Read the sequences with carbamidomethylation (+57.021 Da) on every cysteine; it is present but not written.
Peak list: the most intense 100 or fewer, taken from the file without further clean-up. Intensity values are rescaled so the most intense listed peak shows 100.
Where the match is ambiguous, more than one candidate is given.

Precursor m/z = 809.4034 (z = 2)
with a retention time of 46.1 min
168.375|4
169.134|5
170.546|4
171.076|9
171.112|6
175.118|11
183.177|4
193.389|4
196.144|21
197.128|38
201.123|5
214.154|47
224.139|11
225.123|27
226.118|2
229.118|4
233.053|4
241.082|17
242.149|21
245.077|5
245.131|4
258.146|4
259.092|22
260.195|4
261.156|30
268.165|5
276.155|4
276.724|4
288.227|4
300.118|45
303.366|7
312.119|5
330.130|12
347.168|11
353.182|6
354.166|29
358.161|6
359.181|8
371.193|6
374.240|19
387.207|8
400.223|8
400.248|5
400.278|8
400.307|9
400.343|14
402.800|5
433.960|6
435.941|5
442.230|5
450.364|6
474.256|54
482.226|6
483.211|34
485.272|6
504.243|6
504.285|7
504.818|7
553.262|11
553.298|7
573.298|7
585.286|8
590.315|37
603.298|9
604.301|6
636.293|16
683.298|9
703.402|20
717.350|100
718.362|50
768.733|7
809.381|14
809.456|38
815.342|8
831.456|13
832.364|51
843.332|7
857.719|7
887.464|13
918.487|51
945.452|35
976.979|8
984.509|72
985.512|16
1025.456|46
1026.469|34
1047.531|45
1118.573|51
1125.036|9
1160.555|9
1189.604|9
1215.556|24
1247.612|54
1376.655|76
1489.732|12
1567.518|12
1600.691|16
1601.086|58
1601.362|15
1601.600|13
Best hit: QLEEAESQLSQ(+0.98)LNK, probability 95%
Modifications: deamidation on Q11
Calculated monoisotopic mass: 1616.7893 Da
Bonds covered: 11 of 13
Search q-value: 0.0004
Neutral mass: 1616.792 Da
Fragment assignments:
| m/z | ion |
|---|---|
| 214.154 | a2 |
| 224.139 | b2-H2O |
| 225.123 | b2-NH3 |
| 242.149 | b2 |
| 261.156 | y2 |
| 312.119 | internal EEA-H2O |
| 330.130 | internal EEA |
| 353.182 | b3-H2O |
| 354.166 | b3-NH3 |
| 371.193 | b3 |
| 374.240 | y3 |
| 482.226 | b4-H2O |
| 483.211 | b4-NH3 |
| 485.272 | y4-H2O |
| 553.262 | b5-H2O |
| 590.315 | y5 |
| 703.402 | y6 |
| 831.456 | y7 |
| 918.487 | y8 |
| 1047.531 | y9 |
| 1118.573 | y10 |
| 1247.612 | y11 |
| 1376.655 | y12 |
| 1489.732 | y13 |

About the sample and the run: Organism(s): Schistosoma mansoni. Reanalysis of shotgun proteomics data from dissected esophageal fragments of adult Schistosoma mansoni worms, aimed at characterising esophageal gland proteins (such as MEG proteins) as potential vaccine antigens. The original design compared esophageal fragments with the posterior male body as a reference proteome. Experimental condition: material: esophageal fragment of adult worm; time: adult, 45 days after mouse infection. Proteolysis: trypsin. What were the spectra measured on? Q Exactive HF.